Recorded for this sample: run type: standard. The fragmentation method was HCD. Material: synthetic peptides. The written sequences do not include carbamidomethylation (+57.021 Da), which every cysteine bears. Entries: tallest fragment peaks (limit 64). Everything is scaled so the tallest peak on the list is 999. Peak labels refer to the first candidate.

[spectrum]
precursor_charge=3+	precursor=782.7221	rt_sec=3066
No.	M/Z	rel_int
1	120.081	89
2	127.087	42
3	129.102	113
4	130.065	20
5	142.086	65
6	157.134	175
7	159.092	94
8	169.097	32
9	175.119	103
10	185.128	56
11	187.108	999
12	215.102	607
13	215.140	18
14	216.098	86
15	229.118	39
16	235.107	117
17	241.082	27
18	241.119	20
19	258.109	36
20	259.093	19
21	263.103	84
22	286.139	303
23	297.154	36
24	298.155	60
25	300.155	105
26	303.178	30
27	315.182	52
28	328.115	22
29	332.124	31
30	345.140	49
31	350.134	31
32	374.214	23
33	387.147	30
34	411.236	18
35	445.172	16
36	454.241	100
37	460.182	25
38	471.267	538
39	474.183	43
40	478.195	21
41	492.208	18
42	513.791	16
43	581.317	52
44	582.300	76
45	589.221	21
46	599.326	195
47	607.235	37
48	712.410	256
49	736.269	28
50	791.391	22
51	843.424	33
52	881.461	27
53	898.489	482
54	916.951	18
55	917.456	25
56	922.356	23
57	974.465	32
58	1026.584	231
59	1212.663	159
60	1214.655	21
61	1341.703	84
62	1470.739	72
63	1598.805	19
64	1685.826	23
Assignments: {"a2": 187.11, "b2": 215.10, "y4": 471.27, "y7": 898.49, "b3": 286.14, "y6": 712.41, "y8": 1026.58, "y5": 599.33, "internal AI-CO": 157.13, "y9": 1212.66, "internal FS": 235.11, "internal AID": 300.16, "y1": 175.12, "y4-NH3": 454.24, "immonium W": 159.09, "immonium F": 120.08, "internal SQ": 216.10, "y10": 1341.70, "internal DF": 263.10, "y5-NH3": 582.30, "y11": 1470.74, "internal AI": 185.13, "internal WK": 315.18, "internal SQE": 345.14, "internal SQEE": 474.18, "internal ID": 229.12, "internal QPA": 297.15, "internal QE": 258.11, "y13 2+": 843.42, "internal PA": 169.10, "y15 2+": 974.47, "internal DFS": 350.13, "internal DFS-H2O": 332.12, "y2": 303.18, "y7-NH3": 881.46, "internal EE-H2O": 241.08, "y14 2+ iso1": 917.46, "y3": 374.21, "y13": 1685.83, "y12-NH3 2+": 791.39, "internal DFSQ": 478.20, "y12": 1598.81, "internal EE": 259.09, "internal FSQE": 492.21, "y14 2+": 916.95, "internal EEW": 445.17, "y8 2+": 513.79}
Peptide: DVAIDFSQEEWKWLQPAQR
How sure: very high, 99%
Next best: n/a
PTMs: none
Mass error: +0.2 ppm
Explained intensity: 90%
Backbone bonds with an ion: 17 of 18
Residues whose order the peaks leave open: D1-V2